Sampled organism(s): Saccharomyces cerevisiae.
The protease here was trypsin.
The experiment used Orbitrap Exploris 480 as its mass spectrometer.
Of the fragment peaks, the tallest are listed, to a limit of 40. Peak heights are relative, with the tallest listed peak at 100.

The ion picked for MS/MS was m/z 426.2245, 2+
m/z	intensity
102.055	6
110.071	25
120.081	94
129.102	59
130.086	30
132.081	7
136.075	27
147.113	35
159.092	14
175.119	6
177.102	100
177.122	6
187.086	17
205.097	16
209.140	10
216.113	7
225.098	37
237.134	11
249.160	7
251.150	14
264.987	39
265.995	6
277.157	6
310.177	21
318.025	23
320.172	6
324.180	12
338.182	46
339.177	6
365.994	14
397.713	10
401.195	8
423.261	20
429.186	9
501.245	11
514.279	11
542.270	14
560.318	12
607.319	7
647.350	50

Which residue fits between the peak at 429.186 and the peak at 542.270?
Observed 113.084, residue mass 113.084, matched to leucine or isoleucine (L/I).

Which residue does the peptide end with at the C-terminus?
Lysine, written K.

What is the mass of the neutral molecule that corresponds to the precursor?
850.434 Da; that is (m/z − 1.00728) times 2.

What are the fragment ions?
110.071 (imm. H), 120.081 (imm. F), 129.102 (y(1)-H2O), 130.086 (y(1)-NH3), 136.075 (imm. Y), 147.113 (y(1)), 177.102 (a(2)), 187.086 (b(2)-H2O), 205.097 (b(2)), 225.098 (int. SH), 249.160 (int. LY-CO), 251.150 (int. HL), 277.157 (int. LY), 310.177 (y(2)), 320.172 (int. SHL-H2O), 324.180 (y(5) 2+), 338.182 (int. SHL), 397.713 (y(6) 2+), 401.195 (a(4)), 423.261 (y(3)), 429.186 (b(4)), 501.245 (int. SHLY), 514.279 (a(5)), 542.270 (b(5)), 560.318 (y(4)), 647.350 (y(5))

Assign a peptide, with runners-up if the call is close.
GFSHLYK
Confidence: 99%